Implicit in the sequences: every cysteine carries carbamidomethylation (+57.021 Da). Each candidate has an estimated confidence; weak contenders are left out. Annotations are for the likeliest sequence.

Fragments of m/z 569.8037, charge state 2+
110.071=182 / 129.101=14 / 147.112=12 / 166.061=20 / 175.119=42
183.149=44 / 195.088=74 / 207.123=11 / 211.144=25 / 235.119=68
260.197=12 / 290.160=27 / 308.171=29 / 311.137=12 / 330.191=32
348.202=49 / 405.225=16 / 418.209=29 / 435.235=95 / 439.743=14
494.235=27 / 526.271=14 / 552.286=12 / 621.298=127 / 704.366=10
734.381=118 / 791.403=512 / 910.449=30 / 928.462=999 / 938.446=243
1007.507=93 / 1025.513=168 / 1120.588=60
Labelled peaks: y1+ +R (175.119), y3+ +PY (435.235), y5+ +GE (621.298), y6+ +L (734.381), y7+ +G (791.403), y8+ +H (928.462), y9+ +P (1025.513), b2+ +LP (211.144), b3+ +H (348.202), b4+ +G (405.225), b7+ +LGE (704.366), y3-NH3+ (418.209), y8-H2O+ (910.449), y9-H2O+ (1007.507), b3-H2O+ (330.191), a2+ (183.149), internal HG (195.088), internal PH-CO (207.123), internal PH (235.119), internal HGL (308.171), immonium H (110.071)
Proposed peptide: LPHGLGEPYR [confident]
Molecular formula: C52H79N15O14
Monoisotopic mass: 1137.5931 Da
Explained intensity: 85%
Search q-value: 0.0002
Stretches of unproven order: G6-E7, P8-Y9

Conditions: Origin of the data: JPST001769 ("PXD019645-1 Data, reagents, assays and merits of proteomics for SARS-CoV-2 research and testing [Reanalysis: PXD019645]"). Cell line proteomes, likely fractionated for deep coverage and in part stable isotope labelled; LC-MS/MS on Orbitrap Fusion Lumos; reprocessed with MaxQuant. The protease used was trypsin. Mass spectrometer: Orbitrap Fusion Lumos.